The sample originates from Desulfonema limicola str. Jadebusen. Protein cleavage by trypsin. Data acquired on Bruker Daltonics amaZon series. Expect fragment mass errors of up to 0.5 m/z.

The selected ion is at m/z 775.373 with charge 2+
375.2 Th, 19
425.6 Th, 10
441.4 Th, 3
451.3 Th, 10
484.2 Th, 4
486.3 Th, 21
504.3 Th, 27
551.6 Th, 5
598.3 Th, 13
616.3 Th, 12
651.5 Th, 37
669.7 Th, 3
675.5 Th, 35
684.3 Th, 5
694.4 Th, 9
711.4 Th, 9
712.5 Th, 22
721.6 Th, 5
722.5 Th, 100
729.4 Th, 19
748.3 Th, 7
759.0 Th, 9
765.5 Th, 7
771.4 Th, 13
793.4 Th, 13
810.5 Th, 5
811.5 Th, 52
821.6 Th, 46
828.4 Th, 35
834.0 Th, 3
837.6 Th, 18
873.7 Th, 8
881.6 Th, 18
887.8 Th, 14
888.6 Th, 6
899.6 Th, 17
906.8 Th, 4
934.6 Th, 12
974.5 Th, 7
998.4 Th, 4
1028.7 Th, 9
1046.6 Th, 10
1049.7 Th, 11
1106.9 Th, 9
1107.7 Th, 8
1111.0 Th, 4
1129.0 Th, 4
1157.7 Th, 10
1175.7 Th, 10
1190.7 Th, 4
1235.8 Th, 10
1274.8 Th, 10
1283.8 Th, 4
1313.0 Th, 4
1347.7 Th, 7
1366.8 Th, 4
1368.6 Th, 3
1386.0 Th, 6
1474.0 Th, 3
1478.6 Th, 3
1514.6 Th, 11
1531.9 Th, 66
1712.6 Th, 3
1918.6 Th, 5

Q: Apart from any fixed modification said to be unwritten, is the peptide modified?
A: None to report.

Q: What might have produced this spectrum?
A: {"SLNEGDLVAFEVEK": "99%"}

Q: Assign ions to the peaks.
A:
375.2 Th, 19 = y3+
425.6 Th, 10 = n/a
441.4 Th, 3 = n/a
451.3 Th, 10 = n/a
484.2 Th, 4 = b5-NH3+
486.3 Th, 21 = y4-H2O+
504.3 Th, 27 = y4+
551.6 Th, 5 = n/a
598.3 Th, 13 = b6-H2O+
616.3 Th, 12 = b6+
651.5 Th, 37 = y5+
669.7 Th, 3 = n/a
675.5 Th, 35 = y12++
684.3 Th, 5 = n/a
694.4 Th, 9 = n/a
711.4 Th, 9 = b7-H2O+
712.5 Th, 22 = b7-NH3+
721.6 Th, 5 = n/a
722.5 Th, 100 = y6+
729.4 Th, 19 = b7+
748.3 Th, 7 = n/a
759.0 Th, 9 = n/a
765.5 Th, 7 = n/a
771.4 Th, 13 = n/a
793.4 Th, 13 = n/a
810.5 Th, 5 = b8-H2O+
811.5 Th, 52 = b8-NH3+
821.6 Th, 46 = y7+
828.4 Th, 35 = b8+
834.0 Th, 3 = n/a
837.6 Th, 18 = n/a
873.7 Th, 8 = n/a
881.6 Th, 18 = b9-H2O+
887.8 Th, 14 = n/a
888.6 Th, 6 = n/a
899.6 Th, 17 = b9+
906.8 Th, 4 = n/a
934.6 Th, 12 = y8+
974.5 Th, 7 = n/a
998.4 Th, 4 = n/a
1028.7 Th, 9 = b10-H2O+
1046.6 Th, 10 = b10+
1049.7 Th, 11 = y9+
1106.9 Th, 9 = y10+
1107.7 Th, 8 = n/a
1111.0 Th, 4 = n/a
1129.0 Th, 4 = n/a
1157.7 Th, 10 = b11-H2O+
1175.7 Th, 10 = b11+
1190.7 Th, 4 = n/a
1235.8 Th, 10 = y11+
1274.8 Th, 10 = b12+
1283.8 Th, 4 = n/a
1313.0 Th, 4 = n/a
1347.7 Th, 7 = n/a
1366.8 Th, 4 = n/a
1368.6 Th, 3 = n/a
1386.0 Th, 6 = n/a
1474.0 Th, 3 = n/a
1478.6 Th, 3 = n/a
1514.6 Th, 11 = n/a
1531.9 Th, 66 = n/a
1712.6 Th, 3 = n/a
1918.6 Th, 5 = n/a

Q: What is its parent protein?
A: Major cold shock protein (cspA2, A0A975GGD3), residues 40 to 53.

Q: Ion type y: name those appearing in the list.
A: y3, y4, y5, y6, y7, y8, y9, y10, y11 and y12.

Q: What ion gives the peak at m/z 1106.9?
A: m/z 1106.9 corresponds to y10+, i.e. the last 10 residues (GDLVAFEVEK), charge 1+.

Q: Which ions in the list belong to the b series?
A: b6, b7, b8, b9, b10, b11 and b12.